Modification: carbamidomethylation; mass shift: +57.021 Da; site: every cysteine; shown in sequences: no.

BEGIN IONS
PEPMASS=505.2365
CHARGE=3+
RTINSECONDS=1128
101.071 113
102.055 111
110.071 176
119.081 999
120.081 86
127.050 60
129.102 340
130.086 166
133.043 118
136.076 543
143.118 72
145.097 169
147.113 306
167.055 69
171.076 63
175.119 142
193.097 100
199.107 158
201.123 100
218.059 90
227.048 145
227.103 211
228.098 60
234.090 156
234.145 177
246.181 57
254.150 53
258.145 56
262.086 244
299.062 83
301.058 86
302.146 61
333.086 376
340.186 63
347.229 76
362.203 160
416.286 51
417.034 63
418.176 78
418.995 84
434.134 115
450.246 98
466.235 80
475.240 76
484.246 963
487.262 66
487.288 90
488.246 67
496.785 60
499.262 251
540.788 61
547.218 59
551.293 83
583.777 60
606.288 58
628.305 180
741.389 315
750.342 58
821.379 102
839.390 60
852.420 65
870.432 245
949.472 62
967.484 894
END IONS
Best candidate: TCGDIPELEHGSAK
Estimated confidence: 0.99
Modified residues: only the fixed ones; Elemental formula: C62H100N18O24S; Protein: Complement factor H (Cfh, P06909); Position in protein: 689-702; Species: Mus musculus; Neutral mass: 1512.688 Da; Order taken from the database: T1-C2, G3-D4, G11-A13
Fragment ions:
  147.113 y1+ +K
  362.203 y4+ +GSA
  499.262 y5+ +H
  628.305 y6+ +E
  741.389 y7+ +L
  870.432 y8+ +E
  967.484 y9+ +P
  484.246 y9++
  540.788 y10++ +I
  262.086 b2+ +TC
  434.134 b4+ +GD
  547.218 b5+ +I
  129.102 y1-H2O+
  130.086 y1-NH3+
  201.123 y2-NH3+
  852.420 y8-H2O+
  949.472 y9-H2O+
  475.240 y9-H2O++
  234.090 a2+
  199.107 int. PE-CO
  218.059 int. CG
  227.103 int. PE
  333.086 int. CGD
  340.186 int. IPE
  606.288 int. PELEH
  102.055 immonium E
  110.071 immonium H
  133.043 immonium C(cam)

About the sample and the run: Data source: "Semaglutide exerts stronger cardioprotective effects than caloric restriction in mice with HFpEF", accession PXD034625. Organism of origin: Mus musculus. Proteins from plasma digested with trypsin, peptides fractionated offline (Dionex Ultimate 3000), separated by Easy-nLC 1200 and measured on Orbitrap Exploris 480 or Q Exactive HF; DDA library runs, DIA for samples. Protease used: trypsin. Fragmentation = HCD.